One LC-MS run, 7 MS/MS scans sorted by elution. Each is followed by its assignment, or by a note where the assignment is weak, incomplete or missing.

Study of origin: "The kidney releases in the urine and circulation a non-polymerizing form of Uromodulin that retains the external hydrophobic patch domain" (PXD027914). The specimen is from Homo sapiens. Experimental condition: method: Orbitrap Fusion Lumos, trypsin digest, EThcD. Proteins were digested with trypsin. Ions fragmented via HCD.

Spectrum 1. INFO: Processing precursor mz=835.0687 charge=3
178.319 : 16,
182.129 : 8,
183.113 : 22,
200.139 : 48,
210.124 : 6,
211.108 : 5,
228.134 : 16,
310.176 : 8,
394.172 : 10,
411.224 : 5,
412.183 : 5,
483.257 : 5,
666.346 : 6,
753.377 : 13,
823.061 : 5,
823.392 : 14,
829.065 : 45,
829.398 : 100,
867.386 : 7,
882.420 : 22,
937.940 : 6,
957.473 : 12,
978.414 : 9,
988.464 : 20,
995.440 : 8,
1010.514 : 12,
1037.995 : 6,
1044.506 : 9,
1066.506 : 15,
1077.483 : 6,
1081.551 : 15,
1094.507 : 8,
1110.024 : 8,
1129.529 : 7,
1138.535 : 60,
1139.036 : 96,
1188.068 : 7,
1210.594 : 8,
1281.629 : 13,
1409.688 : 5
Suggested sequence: QVGSGVTTDQVQAEAKESGPTTYK + a sodium ion in place of a proton (+21.982 Da) (site open)
Match probability: 0.90
What each peak is:
200.139 a2
210.124 b2-H2O
211.108 b2-NH3
228.134 b2
310.176 y2
411.224 y3
412.183 b5-NH3
666.346 y6
753.377 y7
829.065 precursor-H2O^3
829.398 precursor-NH3^3
867.386 b9
882.420 y8
937.940 y17^2
978.414 b10-NH3
988.464 y18^2
995.440 b10
1010.514 y9
1037.995 y19^2
1066.506 y20^2
1077.483 b11-NH3
1081.551 y10
1094.507 b11
1110.024 y21^2
1129.529 y22-H2O^2
1138.535 y22^2
1139.036 y22^2 M+1
1188.068 y23^2
1210.594 y11
1281.629 y12
1409.688 y13

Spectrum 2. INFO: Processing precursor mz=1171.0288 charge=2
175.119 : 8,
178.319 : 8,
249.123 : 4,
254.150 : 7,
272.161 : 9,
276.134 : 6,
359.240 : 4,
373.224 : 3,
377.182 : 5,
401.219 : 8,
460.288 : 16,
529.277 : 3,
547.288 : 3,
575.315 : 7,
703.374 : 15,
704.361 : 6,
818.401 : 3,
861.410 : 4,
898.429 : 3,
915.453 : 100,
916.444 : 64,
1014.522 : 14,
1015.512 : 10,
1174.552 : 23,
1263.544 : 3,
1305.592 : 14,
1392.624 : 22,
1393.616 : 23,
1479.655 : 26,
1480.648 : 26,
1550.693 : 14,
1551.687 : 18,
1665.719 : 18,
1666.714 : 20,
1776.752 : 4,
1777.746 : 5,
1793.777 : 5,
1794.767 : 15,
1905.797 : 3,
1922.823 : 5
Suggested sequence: GLTFQQ(deam)N(deam)ASSMC(cam)VPDQDTAIR
Match probability: 0.95
What each peak is:
175.119 y1
249.123 internal TF
254.150 b3-H2O
272.161 b3
276.134 internal FQ
359.240 y3
377.182 internal TFQ
401.219 b4-H2O
460.288 y4
529.277 b5-H2O
547.288 b5
575.315 y5
703.374 y6
818.401 y7
898.429 y8-NH3
915.453 y8
1014.522 y9
1174.552 y10
1305.592 y11
1392.624 y12
1393.616 y12 M+1
1479.655 y13
1480.648 y13 M+1
1550.693 y14
1551.687 y14 M+1
1665.719 y15
1666.714 y15 M+1
1776.752 y16-H2O
1777.746 y16-NH3
1794.767 y16
1905.797 y17-NH3
1922.823 y17

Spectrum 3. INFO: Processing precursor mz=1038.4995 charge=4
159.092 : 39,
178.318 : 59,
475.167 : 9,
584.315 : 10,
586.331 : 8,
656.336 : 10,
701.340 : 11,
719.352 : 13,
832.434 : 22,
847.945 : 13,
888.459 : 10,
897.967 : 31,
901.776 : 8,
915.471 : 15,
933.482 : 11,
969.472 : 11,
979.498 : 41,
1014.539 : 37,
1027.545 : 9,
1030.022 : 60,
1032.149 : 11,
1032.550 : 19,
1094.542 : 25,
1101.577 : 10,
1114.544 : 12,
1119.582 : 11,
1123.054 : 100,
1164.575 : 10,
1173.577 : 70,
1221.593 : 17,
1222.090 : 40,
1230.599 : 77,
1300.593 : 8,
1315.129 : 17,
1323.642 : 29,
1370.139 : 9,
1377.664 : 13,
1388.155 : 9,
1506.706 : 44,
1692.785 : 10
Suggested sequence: YFAHSILTVSEEEWNTGQTYTCVVAHEALPNRVTER
Match probability: 0.90
What each peak is:
159.092 imm. W
475.167 internal SEEE
701.340 b6-H2O
719.352 b6
832.434 b7
897.967 y16^2
915.471 b8-H2O
933.482 b8
979.498 y17^2
1014.539 b9-H2O
1030.022 y18^2
1032.550 b9
1101.577 b10-H2O
1119.582 b10
1164.575 y21-NH3^2
1221.593 y22-NH3^2
1222.090 y22-NH3^2 M+1
1377.664 b12
1506.706 b13
1692.785 b14

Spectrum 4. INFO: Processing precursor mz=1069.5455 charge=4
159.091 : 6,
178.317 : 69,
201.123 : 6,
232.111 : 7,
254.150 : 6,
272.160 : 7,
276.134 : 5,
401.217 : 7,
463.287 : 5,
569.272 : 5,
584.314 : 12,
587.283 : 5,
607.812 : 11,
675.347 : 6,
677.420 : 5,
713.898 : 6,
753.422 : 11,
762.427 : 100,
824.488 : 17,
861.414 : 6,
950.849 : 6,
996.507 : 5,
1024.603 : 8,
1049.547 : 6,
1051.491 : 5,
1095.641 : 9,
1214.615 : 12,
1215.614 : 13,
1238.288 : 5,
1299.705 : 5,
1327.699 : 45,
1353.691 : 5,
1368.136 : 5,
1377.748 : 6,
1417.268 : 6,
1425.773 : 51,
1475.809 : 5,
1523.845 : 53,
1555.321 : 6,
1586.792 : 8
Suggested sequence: GLTFQQN(deam)ASSMC(cam)VPDQDTAIRVFAIPPSFASIFLTKSTK
Match probability: 0.50
Next best: GLTFQQNASSMC(cam)VPDQDTAIRVFAIPPSFASIFLTKSTK picked at isotope +1, probability 0.25
What each peak is, taking the likeliest candidate:
201.123 internal SI
254.150 b3-H2O
272.160 b3
276.134 internal FQ
401.217 b4-H2O
463.287 y4
587.283 internal PPSFAS
675.347 b6
677.420 y6
713.898 y13^2
753.422 y14-H2O^2
762.427 y14^2
824.488 y7
861.414 b8
950.849 y26^3
1024.603 y9
1095.641 y10
1368.136 b25-NH3^2
1417.268 y26-NH3^2
1425.773 y26^2
1523.845 y14
1555.321 y28^2

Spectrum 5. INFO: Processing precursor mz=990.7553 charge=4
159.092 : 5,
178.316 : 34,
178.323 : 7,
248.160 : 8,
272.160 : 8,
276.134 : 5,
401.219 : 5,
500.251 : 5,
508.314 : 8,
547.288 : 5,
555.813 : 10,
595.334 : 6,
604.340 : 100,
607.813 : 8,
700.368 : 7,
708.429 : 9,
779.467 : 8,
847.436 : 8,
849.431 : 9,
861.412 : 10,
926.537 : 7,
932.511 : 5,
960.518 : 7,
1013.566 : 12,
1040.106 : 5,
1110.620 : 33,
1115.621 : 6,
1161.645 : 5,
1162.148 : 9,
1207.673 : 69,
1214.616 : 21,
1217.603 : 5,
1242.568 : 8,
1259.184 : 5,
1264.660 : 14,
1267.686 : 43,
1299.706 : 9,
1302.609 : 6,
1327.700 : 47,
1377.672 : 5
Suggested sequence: GLTFQQNASSMC(cam)VPDQDTAIRVFAIPPSFASIFLTK picked at isotope +2
Match probability: 0.75
Next best: GLTFQQN(deam)ASSMC(cam)VPDQDTAIRVFAIPPSFASIFLTK picked at isotope +1, probability 0.10
What each peak is, taking the likeliest candidate:
248.160 y2
272.160 b3
276.134 internal FQ
401.219 b4-H2O
500.251 internal PPSFA
508.314 y4
547.288 b5
555.813 y10^2
595.334 y11-H2O^2
604.340 y11^2
708.429 y6
779.467 y7
926.537 y8
1013.566 y9
1040.106 y19^2
1110.620 y10
1161.645 y21^2
1162.148 y21^2 M+1
1207.673 y11
1259.184 y23-NH3^2
1267.686 y23^2

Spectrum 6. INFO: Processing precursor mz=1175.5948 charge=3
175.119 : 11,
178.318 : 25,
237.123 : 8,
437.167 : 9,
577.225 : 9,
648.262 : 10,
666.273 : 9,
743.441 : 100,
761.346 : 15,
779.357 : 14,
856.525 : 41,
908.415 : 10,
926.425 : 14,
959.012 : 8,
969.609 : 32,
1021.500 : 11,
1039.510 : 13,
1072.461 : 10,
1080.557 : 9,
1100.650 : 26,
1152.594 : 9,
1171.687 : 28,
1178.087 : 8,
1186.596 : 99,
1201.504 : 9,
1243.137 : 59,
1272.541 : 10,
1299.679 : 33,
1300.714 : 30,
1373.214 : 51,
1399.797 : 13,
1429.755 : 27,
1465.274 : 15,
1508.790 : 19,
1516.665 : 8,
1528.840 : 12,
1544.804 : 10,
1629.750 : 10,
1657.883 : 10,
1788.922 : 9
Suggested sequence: YTGN(deam)ASALFILPDQDKMEEVEAMLLPETLKR picked at isotope +1
Match probability: 0.90
What each peak is:
175.119 y1
237.123 a2
437.167 b4
577.225 b6-H2O
648.262 b7-H2O
666.273 b7
743.441 y6
761.346 b8-H2O
779.357 b8
856.525 y7
908.415 b9-H2O
926.425 b9
959.012 y16^2
969.609 y8
1021.500 b10-H2O
1039.510 b10
1080.557 y18^2
1100.650 y9
1152.594 b11
1171.687 y10
1178.087 y20-NH3^2
1186.596 y20^2
1243.137 y21^2
1299.679 y22^2
1373.214 y23^2
1399.797 y12
1429.755 y24^2
1465.274 y25^2
1508.790 y26^2
1528.840 y13
1657.883 y14
1788.922 y15

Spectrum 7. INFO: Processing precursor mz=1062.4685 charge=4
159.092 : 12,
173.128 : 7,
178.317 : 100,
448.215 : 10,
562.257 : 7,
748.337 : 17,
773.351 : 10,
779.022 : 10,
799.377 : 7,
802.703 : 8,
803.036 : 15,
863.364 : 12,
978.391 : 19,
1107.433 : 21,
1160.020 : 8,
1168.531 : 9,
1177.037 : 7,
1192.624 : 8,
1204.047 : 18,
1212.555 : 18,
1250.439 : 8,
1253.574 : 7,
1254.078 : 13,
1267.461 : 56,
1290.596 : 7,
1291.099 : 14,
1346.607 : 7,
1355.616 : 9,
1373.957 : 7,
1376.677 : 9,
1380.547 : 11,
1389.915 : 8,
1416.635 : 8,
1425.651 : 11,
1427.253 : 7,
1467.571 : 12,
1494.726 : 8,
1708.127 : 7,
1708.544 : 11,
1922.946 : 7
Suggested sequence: QN(deam)GEAVKTHTNISESHPN(deam)ATFSAVGEASIC(cam)EDDWNSGER
Match probability: 0.40
Next best: Q(deam)N(deam)GEAVKTHTNISESHPNATFSAVGEASIC(cam)EDDWNSGER, probability 0.15; QN(deam)GEAVKTHTN(deam)ISESHPNATFSAVGEASIC(cam)EDDWNSGER, probability 0.15; Q(deam)NGEAVKTHTNISESHPN(deam)ATFSAVGEASIC(cam)EDDWNSGER, probability 0.10
What each peak is, taking the likeliest candidate:
159.092 imm. W
448.215 y4
562.257 y5
748.337 y6
799.377 b15^2
863.364 y7
978.391 y8
1107.433 y9
1168.531 b22-NH3^2
1177.037 b22^2
1204.047 b23-NH3^2
1212.555 b23^2
1250.439 y10-NH3
1253.574 b24-NH3^2
1254.078 b24-NH3^2 M+1
1267.461 y10
1290.596 b25^2
1291.099 b25^2 M+1
1346.607 b26-NH3^2
1380.547 y11
1425.651 b28-NH3^2
1467.571 y12